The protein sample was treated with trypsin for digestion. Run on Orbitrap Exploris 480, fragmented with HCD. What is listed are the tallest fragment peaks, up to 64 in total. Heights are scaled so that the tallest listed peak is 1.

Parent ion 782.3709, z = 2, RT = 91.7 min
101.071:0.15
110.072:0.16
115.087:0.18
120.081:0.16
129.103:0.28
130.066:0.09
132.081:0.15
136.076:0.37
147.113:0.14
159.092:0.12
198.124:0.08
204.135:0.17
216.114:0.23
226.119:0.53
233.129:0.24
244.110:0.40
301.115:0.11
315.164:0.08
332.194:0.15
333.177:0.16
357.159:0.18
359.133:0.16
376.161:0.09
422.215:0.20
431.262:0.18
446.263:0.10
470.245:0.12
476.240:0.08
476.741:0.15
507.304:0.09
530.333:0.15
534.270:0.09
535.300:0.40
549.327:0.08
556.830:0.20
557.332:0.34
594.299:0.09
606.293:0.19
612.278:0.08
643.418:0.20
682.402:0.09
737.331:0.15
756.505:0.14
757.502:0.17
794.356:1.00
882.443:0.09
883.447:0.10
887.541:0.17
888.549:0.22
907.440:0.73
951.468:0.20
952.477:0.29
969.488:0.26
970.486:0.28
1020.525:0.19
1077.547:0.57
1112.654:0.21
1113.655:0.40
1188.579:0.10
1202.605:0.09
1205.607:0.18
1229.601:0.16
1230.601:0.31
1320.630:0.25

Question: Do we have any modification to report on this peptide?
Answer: Yes, the peptide bears carbamidomethylation on C10.

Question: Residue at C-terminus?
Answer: K = lysine.

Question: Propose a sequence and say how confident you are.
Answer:
#1 GWDQGLLGMC[Carbamidomethyl]LGEK [very strong, 98%]

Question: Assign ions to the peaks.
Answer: y1 = 147.113, y3 = 333.177, y4 = 446.263, y5 = 606.293, y6 = 737.331, y7 = 794.356, y8 = 907.440, y9 = 1020.525, y10 = 1077.547, y11 = 1205.607, y12 = 1320.630, b2 = 244.110, b3 = 359.133, y1-H2O = 129.103, y3-H2O = 315.164, y11-NH3 = 1188.579, y11-H2O(2+) = 594.299, a2 = 216.114, DQG internal = 301.115, imm. Q = 101.071, imm. W = 159.092
Probable co-eluting peptide: NGLHLPSYSPYPQMIIVVQGK (3+), giving y2 = 204.135, y3 = 332.194, b4 = 422.215, y4 = 431.262, y5 = 530.333, b5 = 535.300, y6 = 643.418, y7 = 756.505, y8 = 887.541, b9 = 969.488, y10 = 1112.654, b11 = 1229.601